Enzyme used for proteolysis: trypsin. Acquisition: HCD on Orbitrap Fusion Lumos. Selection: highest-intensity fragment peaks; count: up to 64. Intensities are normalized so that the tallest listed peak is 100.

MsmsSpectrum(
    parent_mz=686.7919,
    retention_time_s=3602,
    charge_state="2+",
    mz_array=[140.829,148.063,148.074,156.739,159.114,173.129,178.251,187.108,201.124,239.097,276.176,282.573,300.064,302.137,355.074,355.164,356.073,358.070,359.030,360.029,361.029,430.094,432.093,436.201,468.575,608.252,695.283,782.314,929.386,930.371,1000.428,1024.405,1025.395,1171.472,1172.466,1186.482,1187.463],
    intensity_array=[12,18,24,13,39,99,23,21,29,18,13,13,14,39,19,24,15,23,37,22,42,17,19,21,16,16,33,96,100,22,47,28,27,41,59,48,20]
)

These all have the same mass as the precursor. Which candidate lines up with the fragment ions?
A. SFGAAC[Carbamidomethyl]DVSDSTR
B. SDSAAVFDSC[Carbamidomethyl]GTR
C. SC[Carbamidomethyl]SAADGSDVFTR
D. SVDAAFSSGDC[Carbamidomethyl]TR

D, SVDAAFSSGDC[Carbamidomethyl]TR. Matched b and y ions per candidate: 0 for A, 1 for B, 0 for C and 9 for D.

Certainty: confident, 99%
Peak assignments: 159.114 a2, 187.108 b2, 302.137 b3, 355.164 b4-H2O, 436.201 y3, 608.252 y5, 695.283 y6, 782.314 y7, 929.386 y8, 1000.428 y9, 1186.482 y11